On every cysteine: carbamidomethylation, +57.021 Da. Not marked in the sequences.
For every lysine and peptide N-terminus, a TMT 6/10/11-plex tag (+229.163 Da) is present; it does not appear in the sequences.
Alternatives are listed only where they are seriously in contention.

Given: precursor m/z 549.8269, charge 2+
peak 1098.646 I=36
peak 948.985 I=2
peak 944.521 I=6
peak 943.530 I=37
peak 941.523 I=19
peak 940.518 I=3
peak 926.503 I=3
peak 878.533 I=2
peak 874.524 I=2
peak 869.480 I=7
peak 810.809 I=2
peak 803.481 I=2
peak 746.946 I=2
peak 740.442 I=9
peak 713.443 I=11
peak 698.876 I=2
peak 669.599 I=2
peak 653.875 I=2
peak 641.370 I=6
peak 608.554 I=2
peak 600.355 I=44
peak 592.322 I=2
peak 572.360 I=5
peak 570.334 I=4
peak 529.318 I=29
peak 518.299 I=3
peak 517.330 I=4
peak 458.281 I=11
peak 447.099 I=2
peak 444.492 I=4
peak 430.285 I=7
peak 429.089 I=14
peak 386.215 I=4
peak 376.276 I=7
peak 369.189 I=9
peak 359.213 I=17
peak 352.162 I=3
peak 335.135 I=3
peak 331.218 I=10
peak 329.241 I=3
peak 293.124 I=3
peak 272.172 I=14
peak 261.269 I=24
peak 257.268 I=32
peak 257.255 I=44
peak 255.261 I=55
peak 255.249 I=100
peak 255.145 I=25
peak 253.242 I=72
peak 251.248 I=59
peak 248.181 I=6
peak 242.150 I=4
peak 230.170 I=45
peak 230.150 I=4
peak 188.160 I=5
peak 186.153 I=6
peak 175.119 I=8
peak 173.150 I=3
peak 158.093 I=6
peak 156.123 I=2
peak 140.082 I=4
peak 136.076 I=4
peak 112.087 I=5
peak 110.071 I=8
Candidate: EVAAINPR
Confidence: high
Runners-up: -
PTMs: only the fixed ones; Precursor mass error: -0.3 ppm; Intensity explained: 35%; Bond coverage: 7 of 7; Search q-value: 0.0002; Species: Cyprinodon variegatus; Observed mass: 1097.639 Da; Order taken from the database: none
Fragment annotation: 112.087 -> Imm-R-NH3, 158.093 -> y1-NH3+, 175.119 -> y1+, 230.170 -> cleaved tag, 242.150 -> internal VAA, 255.145 -> y2-NH3+, 272.172 -> y2+, 331.218 -> a1+, 359.213 -> b1+, 369.189 -> y3-NH3+, 386.215 -> y3+, 430.285 -> a2+, 458.281 -> b2+, 529.318 -> b3+, 570.334 -> y5+, 572.360 -> a4+, 600.355 -> b4+, 641.370 -> y6+, 713.443 -> b5+, 740.442 -> y7+, 1098.646 -> precursor+

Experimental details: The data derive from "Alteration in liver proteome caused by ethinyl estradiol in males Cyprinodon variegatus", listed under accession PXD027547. The sample was sourced from Cyprinodon variegatus. Conditions of this sample: run type: fraction series; material: liver; sex: male; TMT mix: 5 ethinyl estradiol 100 ng/L pools and 5 solvent control (DMSO) pools; time: 7 days exposure. Enzyme: trypsin. The data come from LTQ Orbitrap Elite.